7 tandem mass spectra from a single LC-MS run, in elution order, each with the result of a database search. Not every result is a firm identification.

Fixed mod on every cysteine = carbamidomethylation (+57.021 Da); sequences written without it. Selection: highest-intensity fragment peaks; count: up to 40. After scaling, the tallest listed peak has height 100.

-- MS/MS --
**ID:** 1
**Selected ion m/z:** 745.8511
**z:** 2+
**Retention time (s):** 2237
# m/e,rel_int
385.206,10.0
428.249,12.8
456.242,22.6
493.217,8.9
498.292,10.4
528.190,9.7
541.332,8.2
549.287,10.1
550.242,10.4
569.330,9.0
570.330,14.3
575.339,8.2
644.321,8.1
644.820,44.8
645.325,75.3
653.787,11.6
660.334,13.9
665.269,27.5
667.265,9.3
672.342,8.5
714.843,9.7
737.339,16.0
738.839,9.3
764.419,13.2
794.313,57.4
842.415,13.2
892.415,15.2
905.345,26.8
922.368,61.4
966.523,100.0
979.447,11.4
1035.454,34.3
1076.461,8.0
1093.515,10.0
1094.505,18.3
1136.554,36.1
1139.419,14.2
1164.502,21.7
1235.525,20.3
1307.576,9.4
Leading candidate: LAAAELQEN(deam)GCWK
P(correct): 0.99
Explained intensity: 43%
Protein: Glucose 1,6-bisphosphate synthase (PGM2L1, Q6PCE3)
Residues whose order the peaks leave open: L1-A2, C11-K13
What each peak is:
int(AAEL) 385.206
a5 428.249
b5 456.242
y3 493.217
a6 541.332
y4 550.242
b6 569.330
y11++ 653.787
y5 665.269
precursor-NH3++ 737.339
y6 794.313
y7-NH3 905.345
y7 922.368
y8 1035.454
y9 1164.502
y10 1235.525

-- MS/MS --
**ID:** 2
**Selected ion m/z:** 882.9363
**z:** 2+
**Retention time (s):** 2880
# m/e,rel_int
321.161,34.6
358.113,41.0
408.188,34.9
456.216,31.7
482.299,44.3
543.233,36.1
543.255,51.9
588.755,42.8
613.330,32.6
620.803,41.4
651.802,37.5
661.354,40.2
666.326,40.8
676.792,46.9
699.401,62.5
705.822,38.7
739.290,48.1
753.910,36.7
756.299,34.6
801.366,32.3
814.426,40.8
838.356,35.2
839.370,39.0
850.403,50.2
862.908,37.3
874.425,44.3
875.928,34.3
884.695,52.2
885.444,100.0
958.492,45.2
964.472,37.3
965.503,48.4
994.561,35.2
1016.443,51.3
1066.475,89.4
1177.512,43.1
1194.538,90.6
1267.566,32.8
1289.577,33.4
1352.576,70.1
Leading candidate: LVSLSAQN(deam)LVDCSTEK
P(correct): 0.85
Other contenders: another sequence or form (confidence 0.15)
Explained intensity: 36%
Protein: Cathepsin S (CTSS, P25774)
Residues whose order the peaks leave open: L1-L4, S5-A6, D11-K16
What each peak is:
b5-H2O 482.299
y10-H2O++ 588.755
y12++ 676.792
b7 699.401
y6 739.290
b8 814.426
y7 838.356
precursor-NH3++ 874.425
y9 1066.475
y10-NH3 1177.512
y10 1194.538
y12 1352.576

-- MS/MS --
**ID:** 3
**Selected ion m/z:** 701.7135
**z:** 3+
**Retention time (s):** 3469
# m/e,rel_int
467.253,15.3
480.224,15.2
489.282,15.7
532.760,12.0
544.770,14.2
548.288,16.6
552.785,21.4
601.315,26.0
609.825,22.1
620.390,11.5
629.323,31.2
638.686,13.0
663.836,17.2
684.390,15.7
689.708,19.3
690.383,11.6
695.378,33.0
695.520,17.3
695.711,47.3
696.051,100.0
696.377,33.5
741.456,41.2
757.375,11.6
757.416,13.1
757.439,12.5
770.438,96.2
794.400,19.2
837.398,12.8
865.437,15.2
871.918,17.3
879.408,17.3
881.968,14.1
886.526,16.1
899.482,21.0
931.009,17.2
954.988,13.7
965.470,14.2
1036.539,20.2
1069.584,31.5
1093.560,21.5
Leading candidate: QLVFHIGHGDLGSPAVLVSR picked at isotope +1
P(correct): 0.20
Other contenders: Q(deam)LVFHIGHGDLGSPAVLVSR (confidence 0.10); another sequence or form (confidence 0.70)
What each peak is, assuming the first:
b10++ 552.785
b12-NH3++ 629.323
precursor-H2O+++ 695.378
precursor-NH3+++ 695.711
precursor-NH3+++ iso1 696.051
y7 741.456
y18++ 931.009

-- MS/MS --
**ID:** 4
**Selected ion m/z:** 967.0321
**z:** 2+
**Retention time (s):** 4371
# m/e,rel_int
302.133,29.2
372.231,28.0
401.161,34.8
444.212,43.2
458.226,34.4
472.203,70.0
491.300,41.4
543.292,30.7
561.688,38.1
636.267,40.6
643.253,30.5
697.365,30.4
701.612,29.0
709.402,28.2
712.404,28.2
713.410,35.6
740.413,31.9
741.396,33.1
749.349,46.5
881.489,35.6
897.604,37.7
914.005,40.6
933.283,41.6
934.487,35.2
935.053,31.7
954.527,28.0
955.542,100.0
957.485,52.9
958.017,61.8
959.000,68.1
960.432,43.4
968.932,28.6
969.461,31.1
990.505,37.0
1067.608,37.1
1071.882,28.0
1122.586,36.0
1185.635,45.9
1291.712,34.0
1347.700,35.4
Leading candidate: TAVQEISHLIEPLANAAR
P(correct): 0.50
Other contenders: another sequence or form (confidence 0.50)
What each peak is:
y7 712.404
y9 954.527
precursor-H2O++ 958.017
y10 1067.608
y12 1291.712

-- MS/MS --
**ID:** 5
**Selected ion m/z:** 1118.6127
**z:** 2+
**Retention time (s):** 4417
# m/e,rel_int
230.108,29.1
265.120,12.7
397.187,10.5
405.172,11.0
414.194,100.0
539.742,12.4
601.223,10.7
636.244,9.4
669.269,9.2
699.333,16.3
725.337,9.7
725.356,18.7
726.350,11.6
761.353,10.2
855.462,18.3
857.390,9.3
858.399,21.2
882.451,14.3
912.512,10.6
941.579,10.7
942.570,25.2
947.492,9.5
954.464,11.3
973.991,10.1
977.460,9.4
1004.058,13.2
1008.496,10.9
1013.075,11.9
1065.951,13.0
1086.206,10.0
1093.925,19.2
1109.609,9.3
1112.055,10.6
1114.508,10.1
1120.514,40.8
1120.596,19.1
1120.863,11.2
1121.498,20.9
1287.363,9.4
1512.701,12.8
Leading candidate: VLGDTLLTKPVEISADGLPSPN
P(correct): 0.60
Other contenders: another sequence or form (confidence 0.40)
What each peak is:
y4 414.194
y7 699.333
b17++ 855.462
y9 857.390
b9 941.579
b20++ 1004.058
precursor-H2O++ 1109.609

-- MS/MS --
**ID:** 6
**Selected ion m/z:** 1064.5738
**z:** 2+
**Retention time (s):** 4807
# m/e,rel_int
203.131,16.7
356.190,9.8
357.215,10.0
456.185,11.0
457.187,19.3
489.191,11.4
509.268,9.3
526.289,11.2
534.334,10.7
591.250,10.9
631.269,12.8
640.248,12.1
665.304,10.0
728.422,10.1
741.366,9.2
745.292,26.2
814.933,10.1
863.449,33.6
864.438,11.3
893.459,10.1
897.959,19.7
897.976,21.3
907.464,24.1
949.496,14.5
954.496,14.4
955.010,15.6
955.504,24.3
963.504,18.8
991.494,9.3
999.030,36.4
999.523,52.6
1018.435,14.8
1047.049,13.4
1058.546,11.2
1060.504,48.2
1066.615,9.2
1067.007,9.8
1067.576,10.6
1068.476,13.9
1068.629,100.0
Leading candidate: IGLIHGHQVIPWGDMASLAL
P(correct): 0.85
Other contenders: another sequence or form (confidence 0.15)
Explained intensity: 53%
Protein: Vacuolar protein sorting-associated protein 29 (VPS29, Q9UBQ0)
Specificity: one end was not made by the enzyme
Residues whose order the peaks leave open: I1-H5, G6-H7, Q8-I10, P11-A16, S17-L18
What each peak is:
int(PWGD) 456.185
b5 534.334
b7 728.422
b16++ 863.449
b17-H2O++ 897.959
b18-H2O++ 954.496
b18-NH3++ 955.010
b18-NH3++ iso1 955.504
b18++ 963.504
b19++ 999.030
y19-NH3++ 999.523
y10 1060.504
b10 1068.629

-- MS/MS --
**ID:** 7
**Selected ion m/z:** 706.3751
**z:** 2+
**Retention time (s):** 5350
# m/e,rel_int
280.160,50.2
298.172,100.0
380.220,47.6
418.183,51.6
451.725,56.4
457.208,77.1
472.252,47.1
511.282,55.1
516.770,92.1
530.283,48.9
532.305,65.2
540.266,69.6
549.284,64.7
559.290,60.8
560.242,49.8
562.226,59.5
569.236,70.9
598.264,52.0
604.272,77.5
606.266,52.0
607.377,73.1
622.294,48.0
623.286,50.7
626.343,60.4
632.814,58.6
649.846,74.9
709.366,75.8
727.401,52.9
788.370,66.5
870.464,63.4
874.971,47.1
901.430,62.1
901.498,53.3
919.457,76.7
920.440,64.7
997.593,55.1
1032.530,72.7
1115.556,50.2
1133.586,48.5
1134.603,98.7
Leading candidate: SQTTGFPSLITIF
P(correct): 0.75
Other contenders: another sequence or form (confidence 0.25)
What each peak is:
y3 380.220
b5-H2O 457.208
b6-H2O 604.272
b6 622.294
b8-H2O 788.370
b9-H2O 901.430
b9 919.457
b10 1032.530
b11 1133.586

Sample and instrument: The sample is from Homo sapiens. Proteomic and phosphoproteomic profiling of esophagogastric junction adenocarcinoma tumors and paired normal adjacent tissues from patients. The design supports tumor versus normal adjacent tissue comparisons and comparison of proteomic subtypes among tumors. Protein cleavage by trypsin. For these measurements the instrument was autoflex.